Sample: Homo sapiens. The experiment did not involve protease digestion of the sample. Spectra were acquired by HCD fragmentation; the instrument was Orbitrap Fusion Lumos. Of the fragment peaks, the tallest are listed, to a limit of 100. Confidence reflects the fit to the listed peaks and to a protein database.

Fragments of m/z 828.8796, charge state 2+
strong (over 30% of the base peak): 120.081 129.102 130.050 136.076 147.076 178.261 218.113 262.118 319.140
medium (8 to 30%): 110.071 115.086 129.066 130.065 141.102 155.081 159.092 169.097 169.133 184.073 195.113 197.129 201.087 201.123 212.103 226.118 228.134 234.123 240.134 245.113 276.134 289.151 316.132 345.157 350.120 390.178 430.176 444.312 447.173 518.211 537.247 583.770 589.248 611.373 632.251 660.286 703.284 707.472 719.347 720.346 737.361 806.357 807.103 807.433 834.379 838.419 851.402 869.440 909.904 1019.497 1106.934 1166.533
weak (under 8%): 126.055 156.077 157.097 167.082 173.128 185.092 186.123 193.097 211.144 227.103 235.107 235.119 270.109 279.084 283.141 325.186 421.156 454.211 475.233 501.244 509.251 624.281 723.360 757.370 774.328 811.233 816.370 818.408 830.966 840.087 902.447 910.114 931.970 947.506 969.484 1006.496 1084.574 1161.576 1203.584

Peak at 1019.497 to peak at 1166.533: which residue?
The peaks are 147.036 apart, matching methionine (M) with oxidation with residue mass 147.035.

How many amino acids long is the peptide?
A total of 16 residues.

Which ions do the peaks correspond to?
120.08 = F immonium, 129.07 = y1-H2O, 130.05 = y1-NH3, 147.08 = y1, 201.09 = y2-NH3, 218.11 = y2, 234.12 = a2, 262.12 = b2, 276.13 = FGA internal, 283.14 = NPA internal, 289.15 = y3, 316.13 = PAM[Oxidation] internal, 319.14 = b3, 325.19 = INP internal, 345.16 = MAAA internal, 350.12 = AM[Oxidation]M internal, 390.18 = b4, 421.16 = AM[Oxidation]MA internal, 430.18 = NPAM[Oxidation] internal, 447.17 = PAM[Oxidation]M internal, 509.25 = a5, 518.21 = PAM[Oxidation]MA internal, 537.25 = b5, 589.25 = PAM[Oxidation]MAA internal, 624.28 = b6, 719.35 = b7-H2O, 737.36 = b7, 806.36 = y8, 834.38 = b8-NH3, 851.40 = b8, 969.48 = y10-CH4SO, 1019.50 = b10, 1166.53 = b11, 1203.58 = y12-CH4SO

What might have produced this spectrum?
NFGAFSINPAM[Oxidation]MAAAQ
Posterior probability: 0.98